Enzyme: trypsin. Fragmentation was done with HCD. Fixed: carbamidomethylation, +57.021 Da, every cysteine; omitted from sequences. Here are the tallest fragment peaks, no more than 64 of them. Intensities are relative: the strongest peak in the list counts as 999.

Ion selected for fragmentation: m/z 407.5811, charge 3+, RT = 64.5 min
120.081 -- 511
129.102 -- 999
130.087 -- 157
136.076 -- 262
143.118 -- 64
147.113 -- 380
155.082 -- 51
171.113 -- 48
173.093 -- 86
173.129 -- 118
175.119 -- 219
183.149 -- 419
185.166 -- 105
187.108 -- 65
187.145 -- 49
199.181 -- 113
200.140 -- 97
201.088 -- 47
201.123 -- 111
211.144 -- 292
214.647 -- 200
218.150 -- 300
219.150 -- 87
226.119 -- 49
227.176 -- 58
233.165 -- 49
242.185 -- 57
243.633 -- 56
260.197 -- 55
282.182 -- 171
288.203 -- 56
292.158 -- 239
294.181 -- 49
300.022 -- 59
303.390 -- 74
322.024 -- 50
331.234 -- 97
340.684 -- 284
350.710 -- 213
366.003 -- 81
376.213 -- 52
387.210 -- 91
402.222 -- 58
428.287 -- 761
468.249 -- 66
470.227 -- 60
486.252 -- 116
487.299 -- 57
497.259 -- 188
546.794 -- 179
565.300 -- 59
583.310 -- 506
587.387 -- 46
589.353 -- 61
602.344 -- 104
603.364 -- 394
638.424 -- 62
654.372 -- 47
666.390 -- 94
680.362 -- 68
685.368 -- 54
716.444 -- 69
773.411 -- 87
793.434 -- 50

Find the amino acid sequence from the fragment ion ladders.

Precursor m/z 407.5811 at 3+ works out to 1219.721 Da neutral mass.

y-ion series, C-terminus onward, starting at 19.018 (water plus a proton):
y1 147.113: +128.095 = K
y2 218.150: +71.037 = A
y3 331.234: +113.084 = L/I
y4 428.287: +97.053 = P
y6 638.424: +210.137 = a gap that could be L/I + P
From the final y ion to the full peptide (MH+): 582.30 = a gap of unknown composition

Here is the b series, read from the N-terminus and starting from a proton (1.007):
b2 242.185: +241.178 = a gap that could be K + L/I
b4 486.252: +244.067 = a gap that could be D + E
b5 583.310: +97.058 = P
b6 680.362: +97.052 = P

From b 680.362, y 428.287 and the neutral mass: 113.09 = L/I

So far the sequence reads [241.178 Da][244.067 Da]PPLPLAK, with masses in place of the unread parts. Any L could be I.

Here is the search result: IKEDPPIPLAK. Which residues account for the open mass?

Gap 241.178 -> IK (241.179)
Gap 244.067 -> ED (244.070)
Whole peptide: calculated 1219.718 Da, measured 1219.721.

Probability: 99%
Assigned peaks: 147.113 y1 | 218.150 y2 | 331.234 y3 | 428.287 y4 | 214.647 y4^2 | 638.424 y6 | 242.185 b2 | 486.252 b4 | 243.633 b4^2 | 583.310 b5 | 292.158 b5^2 | 680.362 b6 | 340.684 b6^2 | 129.102 y1-18 | 130.087 y1-17 | 200.140 y2-18 | 201.123 y2-17 | 468.249 b4-18 | 565.300 b5-18 | 282.182 internal PLA | 470.227 internal KEDP